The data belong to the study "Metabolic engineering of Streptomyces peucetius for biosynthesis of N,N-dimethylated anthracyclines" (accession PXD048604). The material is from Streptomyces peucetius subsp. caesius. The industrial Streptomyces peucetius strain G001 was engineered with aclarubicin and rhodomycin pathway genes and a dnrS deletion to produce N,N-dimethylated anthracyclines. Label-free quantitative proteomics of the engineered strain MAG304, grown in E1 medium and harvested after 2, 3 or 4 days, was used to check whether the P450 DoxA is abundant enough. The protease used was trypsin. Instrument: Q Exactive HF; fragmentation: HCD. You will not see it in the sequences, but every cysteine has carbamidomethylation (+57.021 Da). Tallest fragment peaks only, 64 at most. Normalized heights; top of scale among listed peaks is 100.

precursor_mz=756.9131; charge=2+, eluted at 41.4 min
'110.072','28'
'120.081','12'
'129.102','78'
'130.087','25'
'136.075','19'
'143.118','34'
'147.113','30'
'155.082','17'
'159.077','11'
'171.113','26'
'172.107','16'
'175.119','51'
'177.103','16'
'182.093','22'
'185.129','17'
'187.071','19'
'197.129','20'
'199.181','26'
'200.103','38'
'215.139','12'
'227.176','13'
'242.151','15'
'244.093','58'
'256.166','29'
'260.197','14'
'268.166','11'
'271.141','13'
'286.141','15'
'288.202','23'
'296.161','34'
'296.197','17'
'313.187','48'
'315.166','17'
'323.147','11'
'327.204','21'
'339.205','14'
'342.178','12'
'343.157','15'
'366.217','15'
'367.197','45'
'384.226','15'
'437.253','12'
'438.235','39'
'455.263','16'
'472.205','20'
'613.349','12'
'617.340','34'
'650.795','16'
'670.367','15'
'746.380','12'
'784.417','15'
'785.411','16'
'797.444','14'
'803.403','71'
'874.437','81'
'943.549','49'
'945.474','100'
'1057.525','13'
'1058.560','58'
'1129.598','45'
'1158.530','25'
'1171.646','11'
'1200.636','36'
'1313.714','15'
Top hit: QALAALAAGESAANVR
Posterior probability: 99%
Molecular formula: C63H109N21O22
Mass error: +4.0 ppm
Explained intensity: 53%
Peak assignments: 159.077 [int. SA]; 172.107 [a2]; 175.119 [y1]; 182.093 [b2-18]; 185.129 [int. AL]; 187.071 [int. GE]; 200.103 [b2]; 256.166 [int. ALA]; 296.161 [b3-17]; 313.187 [b3]; 327.204 [int. ALAA]; 366.217 [b4-18]; 367.197 [b4-17]; 384.226 [b4]; 437.253 [b5-18]; 438.235 [b5-17]; 455.263 [b5]; 617.340 [y6]; 746.380 [y7]; 803.403 [y8]; 874.437 [y9]; 945.474 [y10]; 1058.560 [y11]; 1129.598 [y12]; 1200.636 [y13]; 1313.714 [y14]